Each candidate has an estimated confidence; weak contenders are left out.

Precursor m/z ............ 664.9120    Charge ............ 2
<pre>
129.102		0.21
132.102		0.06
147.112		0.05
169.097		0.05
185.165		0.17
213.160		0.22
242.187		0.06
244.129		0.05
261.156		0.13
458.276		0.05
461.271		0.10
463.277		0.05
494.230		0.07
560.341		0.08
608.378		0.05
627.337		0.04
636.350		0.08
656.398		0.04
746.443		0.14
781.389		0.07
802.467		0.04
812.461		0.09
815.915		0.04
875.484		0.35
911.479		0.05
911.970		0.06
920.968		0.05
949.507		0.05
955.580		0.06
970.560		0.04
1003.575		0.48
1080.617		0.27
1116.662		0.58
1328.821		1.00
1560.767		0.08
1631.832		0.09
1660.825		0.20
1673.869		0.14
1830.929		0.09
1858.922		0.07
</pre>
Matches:
  IVIKESVVSINK, 0.99
Modified residues: none; Elemental formula: C60H109N15O18; Calculated monoisotopic mass: 1327.8075 Da; Explained intensity: 67%; Cleavages seen: 9 of 11; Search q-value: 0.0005; From protein: Tyrosine-protein kinase JAK1 (JAK1, P23458); Order not fixed by the main ion series: I1-V2, S6-V7
Annotated peaks: y1-H2O (129.102) | y1 (147.112) | a2 (185.165) | b2 (213.160) | int(IK) (242.187) | y2-NH3 (244.129) | y2 (261.156) | y4 (461.271) | y5 (560.341) | prec-NH3++ (656.398) | y7 (746.443) | y8 (875.484) | b9 (955.580) | y9 (1003.575) | y10 (1116.662) | prec (1328.821)

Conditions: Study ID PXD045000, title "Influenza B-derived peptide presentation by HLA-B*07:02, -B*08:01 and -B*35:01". Organism(s): Homo sapiens. The sample: strain: C1R.B*07:02; material: B-lymphoblastoid cells; genotype: transfected with HLA-B*07:02; treatment: uninfected; extract: HLA class I peptides immunopurified with W6/32 antibody; fraction: pool 5. Prep note: protease digestion skipped. The mass spectrometer used for acquisition was Q Exactive.